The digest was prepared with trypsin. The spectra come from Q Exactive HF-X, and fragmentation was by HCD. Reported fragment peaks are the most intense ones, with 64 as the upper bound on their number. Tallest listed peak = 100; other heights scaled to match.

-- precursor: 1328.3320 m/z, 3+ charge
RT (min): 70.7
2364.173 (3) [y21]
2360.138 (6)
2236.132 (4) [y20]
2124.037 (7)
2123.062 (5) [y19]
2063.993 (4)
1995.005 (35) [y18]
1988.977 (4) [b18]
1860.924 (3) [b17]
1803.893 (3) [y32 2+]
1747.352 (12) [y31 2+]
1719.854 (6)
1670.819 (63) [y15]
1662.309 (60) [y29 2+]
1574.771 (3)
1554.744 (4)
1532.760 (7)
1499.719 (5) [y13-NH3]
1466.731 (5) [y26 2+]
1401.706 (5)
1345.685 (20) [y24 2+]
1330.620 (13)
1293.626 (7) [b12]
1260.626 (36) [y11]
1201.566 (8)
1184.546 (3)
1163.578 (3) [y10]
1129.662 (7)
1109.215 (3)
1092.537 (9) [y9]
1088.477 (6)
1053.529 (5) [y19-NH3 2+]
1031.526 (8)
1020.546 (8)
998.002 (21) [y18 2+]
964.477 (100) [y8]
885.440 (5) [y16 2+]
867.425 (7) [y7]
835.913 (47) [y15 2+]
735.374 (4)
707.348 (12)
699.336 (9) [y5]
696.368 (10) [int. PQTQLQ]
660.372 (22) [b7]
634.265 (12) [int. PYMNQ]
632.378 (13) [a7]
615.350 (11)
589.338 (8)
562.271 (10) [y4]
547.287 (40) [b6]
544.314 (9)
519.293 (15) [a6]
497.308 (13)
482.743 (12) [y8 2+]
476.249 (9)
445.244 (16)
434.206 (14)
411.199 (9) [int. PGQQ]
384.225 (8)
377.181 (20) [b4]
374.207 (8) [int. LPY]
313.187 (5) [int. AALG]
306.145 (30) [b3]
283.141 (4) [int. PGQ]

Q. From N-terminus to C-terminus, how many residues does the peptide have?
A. Residue count: 36.

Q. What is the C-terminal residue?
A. That is arginine (R).

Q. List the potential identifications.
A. AYAALGLPYMNQPQTQLQPQVPGQQPAQPPAHQQMR [very high]

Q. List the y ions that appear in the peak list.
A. y4, y5, y7, y8, y9, y10, y11, y15, y16, y18, y19, y20, y21, y24, y26, y29, y31 and y32.

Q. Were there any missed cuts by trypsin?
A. None present.

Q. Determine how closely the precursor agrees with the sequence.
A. With a calculated m/z of 1328.3316, the error comes to +0.3 ppm.

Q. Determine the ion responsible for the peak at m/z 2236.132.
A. The peak at m/z 2236.132 belongs to y20, i.e. the last 20 residues (LQPQVPGQQPAQPPAHQQMR), charge 1+.